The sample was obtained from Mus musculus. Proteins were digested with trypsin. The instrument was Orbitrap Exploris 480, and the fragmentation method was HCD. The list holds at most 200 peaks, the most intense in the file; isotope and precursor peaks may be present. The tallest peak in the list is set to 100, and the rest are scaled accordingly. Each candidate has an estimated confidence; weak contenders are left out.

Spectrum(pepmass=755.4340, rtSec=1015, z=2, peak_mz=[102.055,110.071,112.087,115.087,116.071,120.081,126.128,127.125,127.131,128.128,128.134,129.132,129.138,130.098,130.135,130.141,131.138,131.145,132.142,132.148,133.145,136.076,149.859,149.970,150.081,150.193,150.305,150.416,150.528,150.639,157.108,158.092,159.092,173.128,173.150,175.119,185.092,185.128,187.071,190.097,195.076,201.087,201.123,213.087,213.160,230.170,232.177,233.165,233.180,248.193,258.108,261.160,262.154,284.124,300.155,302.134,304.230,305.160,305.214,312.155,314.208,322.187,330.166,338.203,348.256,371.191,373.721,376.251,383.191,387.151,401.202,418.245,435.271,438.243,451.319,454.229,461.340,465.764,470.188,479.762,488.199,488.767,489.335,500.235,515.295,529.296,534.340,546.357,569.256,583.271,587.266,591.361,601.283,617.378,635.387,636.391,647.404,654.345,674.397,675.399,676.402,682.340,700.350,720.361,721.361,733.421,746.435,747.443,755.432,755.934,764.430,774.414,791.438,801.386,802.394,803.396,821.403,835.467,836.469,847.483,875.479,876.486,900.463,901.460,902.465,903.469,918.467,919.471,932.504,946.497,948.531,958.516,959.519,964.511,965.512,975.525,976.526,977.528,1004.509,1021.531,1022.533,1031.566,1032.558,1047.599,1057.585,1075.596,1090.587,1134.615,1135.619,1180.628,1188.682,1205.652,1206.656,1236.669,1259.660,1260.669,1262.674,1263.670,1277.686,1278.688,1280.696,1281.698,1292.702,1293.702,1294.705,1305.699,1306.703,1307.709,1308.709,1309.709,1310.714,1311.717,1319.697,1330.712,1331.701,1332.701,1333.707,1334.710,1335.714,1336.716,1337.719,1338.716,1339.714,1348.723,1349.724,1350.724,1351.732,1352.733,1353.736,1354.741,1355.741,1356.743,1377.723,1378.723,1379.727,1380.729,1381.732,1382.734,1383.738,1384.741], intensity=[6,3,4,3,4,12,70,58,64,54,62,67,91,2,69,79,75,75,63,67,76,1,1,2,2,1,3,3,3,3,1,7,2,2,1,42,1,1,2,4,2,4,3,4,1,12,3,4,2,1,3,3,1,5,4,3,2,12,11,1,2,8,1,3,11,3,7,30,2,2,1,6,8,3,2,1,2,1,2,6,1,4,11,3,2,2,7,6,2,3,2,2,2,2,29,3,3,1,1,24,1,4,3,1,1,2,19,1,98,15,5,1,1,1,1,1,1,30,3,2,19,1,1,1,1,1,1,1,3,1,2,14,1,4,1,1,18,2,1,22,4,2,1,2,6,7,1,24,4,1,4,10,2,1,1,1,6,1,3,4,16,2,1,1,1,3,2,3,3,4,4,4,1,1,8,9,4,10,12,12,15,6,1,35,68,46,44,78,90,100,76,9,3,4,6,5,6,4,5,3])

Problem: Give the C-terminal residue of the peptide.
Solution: R, arginine.

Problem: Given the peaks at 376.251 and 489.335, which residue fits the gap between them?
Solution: Subtraction gives 113.084, which matches the residue mass of leucine or isoleucine (L/I) (113.084).

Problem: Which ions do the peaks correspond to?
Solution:
  175.119 y1
  322.187 y2
  435.271 y3
  534.340 y4
  635.387 y5
  764.430 y6
  835.467 y7
  964.511 y8
  1021.531 y9
  1134.615 y10
  376.251 b1
  489.335 b2
  546.357 b3
  675.399 b4
  746.435 b5
  875.479 b6
  976.526 b7
  1075.596 b8
  1188.682 b9
  157.108 y1-H2O
  158.092 y1-NH3
  305.160 y2-NH3
  617.378 y5-H2O
  946.497 y8-H2O
  1004.509 y9-NH3
  958.516 b7-H2O
  1057.585 b8-H2O
  348.256 a1
  461.340 a2
  647.404 a4
  847.483 a6
  948.531 a7
  1047.599 a8
  755.432 precursor++
  258.108 int(GEA)
  284.124 int(AET-H2O)
  300.155 int(LGE)
  302.134 int(AET)
  312.155 int(ETV-H2O)
  314.208 int(TVL)
  330.166 int(ETV)
  371.191 int(LGEA)
  387.151 int(GEAE)
  401.202 int(AETV)
  102.055 Imm-E
  112.087 Imm-R-NH3
  120.081 Imm-F
  305.214 cleaved tag
  126.128 reporter ion
  127.125 reporter ion
  127.131 reporter ion
  128.128 reporter ion
  128.134 reporter ion
  129.132 reporter ion
  129.138 reporter ion
  130.135 reporter ion
  130.141 reporter ion
  131.138 reporter ion
  131.145 reporter ion
  132.142 reporter ion
  132.148 reporter ion
  133.145 reporter ion
  636.391 y5 M+1
  676.402 b4 M+1
  747.443 b5 M+1
  755.934 precursor++ M+1
  836.469 y7 M+1
  876.486 b6 M+1
  959.519 b7-H2O M+1
  965.512 y8 M+1
  977.528 b7 M+1
  1022.533 y9 M+1
  1135.619 y10 M+1

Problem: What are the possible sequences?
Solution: [TMTpro]-ALGEAETVLFR, secure, 99%